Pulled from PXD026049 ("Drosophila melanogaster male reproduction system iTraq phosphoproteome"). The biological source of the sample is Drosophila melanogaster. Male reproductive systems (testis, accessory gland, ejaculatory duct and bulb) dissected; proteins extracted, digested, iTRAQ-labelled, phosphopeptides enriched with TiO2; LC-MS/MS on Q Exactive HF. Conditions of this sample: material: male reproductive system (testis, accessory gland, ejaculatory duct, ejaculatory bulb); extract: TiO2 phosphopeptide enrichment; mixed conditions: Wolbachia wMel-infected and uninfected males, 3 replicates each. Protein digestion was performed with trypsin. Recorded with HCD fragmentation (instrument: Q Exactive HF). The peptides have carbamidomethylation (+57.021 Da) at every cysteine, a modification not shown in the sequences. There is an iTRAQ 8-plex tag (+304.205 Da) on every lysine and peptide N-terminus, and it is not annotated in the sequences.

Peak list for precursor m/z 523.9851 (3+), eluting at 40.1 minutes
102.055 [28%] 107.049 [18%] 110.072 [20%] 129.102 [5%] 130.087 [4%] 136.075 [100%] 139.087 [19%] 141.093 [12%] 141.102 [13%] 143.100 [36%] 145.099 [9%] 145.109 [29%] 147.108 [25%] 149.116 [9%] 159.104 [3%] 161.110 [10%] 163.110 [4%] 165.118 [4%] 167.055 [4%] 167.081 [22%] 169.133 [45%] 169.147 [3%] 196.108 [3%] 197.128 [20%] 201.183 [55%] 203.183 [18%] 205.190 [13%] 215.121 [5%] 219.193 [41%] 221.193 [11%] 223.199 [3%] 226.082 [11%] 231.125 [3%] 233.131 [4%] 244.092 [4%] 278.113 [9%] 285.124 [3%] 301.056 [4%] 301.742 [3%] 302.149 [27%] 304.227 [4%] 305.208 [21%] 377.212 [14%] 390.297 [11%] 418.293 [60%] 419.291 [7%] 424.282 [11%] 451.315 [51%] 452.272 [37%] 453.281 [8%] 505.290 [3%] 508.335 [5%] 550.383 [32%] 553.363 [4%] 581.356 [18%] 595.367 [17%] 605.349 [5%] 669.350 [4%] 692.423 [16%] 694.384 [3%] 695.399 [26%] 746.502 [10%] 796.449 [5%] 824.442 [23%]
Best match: LYNEPVVK
ID confidence: 0.99
Mods: only the fixed ones
Formula: C59[13C]14H120N16[15N]2O19
Theoretical neutral mass: 1568.9388 Da
Backbone bonds with an ion: 6 of 7
Taxon: Drosophila melanogaster
Observed mass: 1568.933 Da
Order taken from the database: P5-V6
Fragment ions: 136.075 is Imm-Y, 418.293 is b1, 451.315 is y1, 550.383 is y2, 102.055 is Imm-E, 695.399 is b3, 824.442 is b4, 305.208 is whole tag, 581.356 is b2, 390.297 is a1, 746.502 is y4, 796.449 is a4, 553.363 is a2